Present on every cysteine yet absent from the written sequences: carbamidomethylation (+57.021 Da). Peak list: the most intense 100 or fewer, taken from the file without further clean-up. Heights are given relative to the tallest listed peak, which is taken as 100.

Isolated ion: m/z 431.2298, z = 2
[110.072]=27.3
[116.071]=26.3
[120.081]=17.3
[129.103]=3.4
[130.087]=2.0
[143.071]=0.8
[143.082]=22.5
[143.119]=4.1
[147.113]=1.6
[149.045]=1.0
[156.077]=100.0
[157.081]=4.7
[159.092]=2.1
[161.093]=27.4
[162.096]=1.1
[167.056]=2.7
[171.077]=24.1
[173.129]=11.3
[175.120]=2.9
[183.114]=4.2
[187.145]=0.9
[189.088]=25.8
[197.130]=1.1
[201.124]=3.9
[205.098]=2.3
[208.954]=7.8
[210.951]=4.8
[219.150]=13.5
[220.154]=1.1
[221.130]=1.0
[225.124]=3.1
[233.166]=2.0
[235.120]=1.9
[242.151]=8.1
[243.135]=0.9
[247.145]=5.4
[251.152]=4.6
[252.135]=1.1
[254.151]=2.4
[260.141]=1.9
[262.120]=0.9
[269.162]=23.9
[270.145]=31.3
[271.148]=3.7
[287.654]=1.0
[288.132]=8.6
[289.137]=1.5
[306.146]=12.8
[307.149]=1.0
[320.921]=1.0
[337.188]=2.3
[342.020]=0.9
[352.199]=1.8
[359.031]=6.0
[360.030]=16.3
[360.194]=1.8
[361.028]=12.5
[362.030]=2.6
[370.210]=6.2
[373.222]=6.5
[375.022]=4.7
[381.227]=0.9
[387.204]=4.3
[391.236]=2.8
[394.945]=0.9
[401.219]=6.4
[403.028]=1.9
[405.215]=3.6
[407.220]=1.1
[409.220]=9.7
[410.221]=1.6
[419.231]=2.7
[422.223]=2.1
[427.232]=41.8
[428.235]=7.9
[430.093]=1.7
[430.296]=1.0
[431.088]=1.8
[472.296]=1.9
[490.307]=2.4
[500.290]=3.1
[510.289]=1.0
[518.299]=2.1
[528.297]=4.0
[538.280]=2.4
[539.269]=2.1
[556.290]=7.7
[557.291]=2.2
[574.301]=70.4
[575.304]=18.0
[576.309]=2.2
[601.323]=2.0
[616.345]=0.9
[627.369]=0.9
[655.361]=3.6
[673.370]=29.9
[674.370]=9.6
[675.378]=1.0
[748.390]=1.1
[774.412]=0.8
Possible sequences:
#1 STVFGTLH | 99%
Modified residues: none; Chemical formula: C39H60N10O12; Theoretical neutral mass: 860.4392 Da; Error: +6.8 ppm; Intensity explained: 73%; Observed mass: 860.445 Da
Labelled peaks:
immonium H	110.072
immonium F	120.081
y1	156.077
y1 M+1	157.081
a2	161.093
a2 M+1	162.096
b2-H2O	171.077
int TV-CO	173.129
int TV-H2O	183.114
b2	189.088
int TV	201.124
int FG	205.098
int VF-CO	219.150
int VF-CO M+1	220.154
int VF	247.145
y2-H2O	251.152
y2	269.162
b3-H2O	270.145
b3-H2O M+1	271.148
y5++	287.654
int FGT	306.146
int FGT M+1	307.149
y6++	337.188
y3-H2O	352.199
y3	370.210
int TVFG	405.215
y4-H2O	409.220
y4-H2O M+1	410.221
int FGTL	419.231
parent-H2O++	422.223
y4	427.232
y4 M+1	428.235
y5-H2O	556.290
y5-H2O M+1	557.291
y5	574.301
y5 M+1	575.304
y5 M+2	576.309
y6-H2O	655.361
y6	673.370
y6 M+1	674.370
y6 M+2	675.378
y7	774.412

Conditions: The sample was sourced from Homo sapiens. Fragmentation = HCD.